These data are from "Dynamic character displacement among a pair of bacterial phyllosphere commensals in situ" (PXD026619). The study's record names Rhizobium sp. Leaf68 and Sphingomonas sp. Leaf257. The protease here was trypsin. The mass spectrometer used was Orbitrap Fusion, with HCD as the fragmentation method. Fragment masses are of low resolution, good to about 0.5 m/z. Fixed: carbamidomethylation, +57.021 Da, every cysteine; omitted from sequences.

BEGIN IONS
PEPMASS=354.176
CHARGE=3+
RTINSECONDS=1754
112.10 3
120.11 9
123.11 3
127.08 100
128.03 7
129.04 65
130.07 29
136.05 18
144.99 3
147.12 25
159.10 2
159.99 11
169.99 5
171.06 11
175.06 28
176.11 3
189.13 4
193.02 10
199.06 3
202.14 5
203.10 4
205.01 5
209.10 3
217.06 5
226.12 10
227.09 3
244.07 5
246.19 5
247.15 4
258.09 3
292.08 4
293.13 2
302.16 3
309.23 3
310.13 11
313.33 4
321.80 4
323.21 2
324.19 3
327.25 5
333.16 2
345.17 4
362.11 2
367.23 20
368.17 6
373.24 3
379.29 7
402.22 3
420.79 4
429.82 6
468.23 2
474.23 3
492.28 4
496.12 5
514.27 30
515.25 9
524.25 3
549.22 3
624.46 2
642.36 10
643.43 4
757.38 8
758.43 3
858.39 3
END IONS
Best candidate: AMTDKFGYK
Match confidence: high, 99%
Modified residues: none
Formula: C48H73N11O14S
Intensity explained: 46%
Protein match: Large ribosomal subunit protein uL5 (rplE, A0ABU5LV95)
Protein positions: 19-27
What each peak is:
129.04	y1-H2O
514.27	y4
175.06	a2
147.12	y1
367.23	y3
136.05	Imm-Y
310.13	y2
642.36	y5
515.25	y4 M+1
120.11	Imm-F
757.38	y6
379.29	y6++
368.17	y3 M+1
429.82	y7++
643.43	y5 M+1
321.80	y5++
758.43	y6 M+1
858.39	y7